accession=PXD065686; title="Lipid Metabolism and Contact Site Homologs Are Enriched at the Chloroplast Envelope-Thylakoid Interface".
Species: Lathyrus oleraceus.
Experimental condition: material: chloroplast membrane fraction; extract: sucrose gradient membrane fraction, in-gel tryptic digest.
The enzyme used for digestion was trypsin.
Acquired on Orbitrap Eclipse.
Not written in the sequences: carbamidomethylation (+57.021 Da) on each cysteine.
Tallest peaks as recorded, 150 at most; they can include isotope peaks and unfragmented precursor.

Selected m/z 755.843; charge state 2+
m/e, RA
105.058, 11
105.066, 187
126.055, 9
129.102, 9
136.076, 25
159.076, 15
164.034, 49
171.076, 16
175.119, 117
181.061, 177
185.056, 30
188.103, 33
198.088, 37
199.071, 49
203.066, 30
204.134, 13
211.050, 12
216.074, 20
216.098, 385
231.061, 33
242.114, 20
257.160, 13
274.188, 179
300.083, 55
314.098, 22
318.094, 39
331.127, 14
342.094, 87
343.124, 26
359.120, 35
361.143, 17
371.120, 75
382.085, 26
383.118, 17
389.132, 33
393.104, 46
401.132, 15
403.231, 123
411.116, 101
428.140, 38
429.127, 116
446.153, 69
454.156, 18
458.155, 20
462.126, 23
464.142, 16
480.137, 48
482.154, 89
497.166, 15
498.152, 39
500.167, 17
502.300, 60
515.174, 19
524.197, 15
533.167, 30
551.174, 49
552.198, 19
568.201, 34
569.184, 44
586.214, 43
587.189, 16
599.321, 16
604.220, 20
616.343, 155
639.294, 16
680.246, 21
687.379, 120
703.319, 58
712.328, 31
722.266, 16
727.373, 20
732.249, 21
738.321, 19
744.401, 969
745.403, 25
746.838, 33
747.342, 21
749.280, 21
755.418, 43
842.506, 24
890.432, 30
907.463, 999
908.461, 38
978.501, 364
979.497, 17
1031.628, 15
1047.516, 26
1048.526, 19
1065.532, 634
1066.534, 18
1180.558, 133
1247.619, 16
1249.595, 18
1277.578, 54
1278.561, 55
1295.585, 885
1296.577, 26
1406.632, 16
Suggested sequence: SQN[+0.9840]DSAYGANVEVR 99%
Modifications: deamidation on N3
Elemental formula: C61H95N19O26
Monoisotopic mass: 1509.6696 Da
Backbone bonds with an ion: 13 of 13
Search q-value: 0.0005
Measured neutral mass: 1509.671 Da
Order taken from the database: none
Peak labels: y8 = 907.463 | y7 = 744.401 | y12 = 1295.585 | y10 = 1065.532 | b2 = 216.098 | y9 = 978.501 | y2 = 274.188 | y5 = 616.343 | y11 = 1180.558 | y3 = 403.231 | y6 = 687.379 | y1 = 175.119 | b4-NH3 = 429.127 | b4 = 446.153 | y4 = 502.300 | y13-H2O^2 = 703.319 | y12-NH3 = 1278.561 | int. N[+0.9840]DS-H2O = 300.083 | y12-H2O = 1277.578 | b2-NH3 = 199.071 | b6-H2O = 586.214 | int. N[+0.9840]DS = 318.094 | b4-H2O = 428.140 | y8+i = 908.461 | b2-H2O = 198.088 | int. QN[+0.9840]D = 359.120 | int. N[+0.9840]DSA = 389.132 | prec-H2O^2 = 746.838 | a2 = 188.103 | int. N[+0.9840]D = 231.061 | y13^2 = 712.328 | int. DS-H2O = 185.056 | int. DS = 203.066 | y8-NH3 = 890.432 | y10-H2O = 1047.516 | immonium Y = 136.076 | y7+i = 745.403 | b3-NH3 = 314.098 | prec-H2O^2+i = 747.342 | b7-H2O = 749.280 | b6 = 604.220 | y7-NH3 = 727.373 | y10-H2O+i = 1048.526 | b5-H2O = 515.174 | y10+i = 1066.534 | y9+i = 979.497 | y5-NH3 = 599.321 | b6-NH3 = 587.189 | y12-H2O^2 = 639.294 | int. SA = 159.076 | b3 = 331.127 | y2-NH3 = 257.160